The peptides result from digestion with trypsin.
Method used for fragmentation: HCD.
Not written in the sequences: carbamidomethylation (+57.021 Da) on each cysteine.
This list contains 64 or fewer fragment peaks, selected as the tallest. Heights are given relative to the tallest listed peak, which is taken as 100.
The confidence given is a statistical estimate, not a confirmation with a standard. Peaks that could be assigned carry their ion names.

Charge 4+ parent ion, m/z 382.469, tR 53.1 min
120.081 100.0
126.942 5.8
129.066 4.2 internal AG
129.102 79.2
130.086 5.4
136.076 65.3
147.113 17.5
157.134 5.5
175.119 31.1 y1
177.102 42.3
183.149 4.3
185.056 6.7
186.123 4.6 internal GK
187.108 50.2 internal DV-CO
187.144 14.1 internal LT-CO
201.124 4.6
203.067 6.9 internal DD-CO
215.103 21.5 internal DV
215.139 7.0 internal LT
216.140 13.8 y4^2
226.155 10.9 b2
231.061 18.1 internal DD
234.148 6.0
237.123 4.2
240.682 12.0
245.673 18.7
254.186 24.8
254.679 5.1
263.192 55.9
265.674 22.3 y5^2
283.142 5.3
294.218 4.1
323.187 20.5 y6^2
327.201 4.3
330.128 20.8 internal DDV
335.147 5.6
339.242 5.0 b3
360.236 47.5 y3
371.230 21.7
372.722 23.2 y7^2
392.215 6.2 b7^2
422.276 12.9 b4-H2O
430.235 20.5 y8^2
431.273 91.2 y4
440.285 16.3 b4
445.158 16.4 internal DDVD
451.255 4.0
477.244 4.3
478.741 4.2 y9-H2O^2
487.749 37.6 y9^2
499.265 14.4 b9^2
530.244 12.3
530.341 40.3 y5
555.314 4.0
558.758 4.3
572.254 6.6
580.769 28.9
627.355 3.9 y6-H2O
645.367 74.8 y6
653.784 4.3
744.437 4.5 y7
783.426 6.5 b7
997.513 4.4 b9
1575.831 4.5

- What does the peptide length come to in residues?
  A total of 14 residues.

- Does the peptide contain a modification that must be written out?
  No.

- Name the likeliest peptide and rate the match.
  {"PKLTIDDVDVAGKR": "99%"}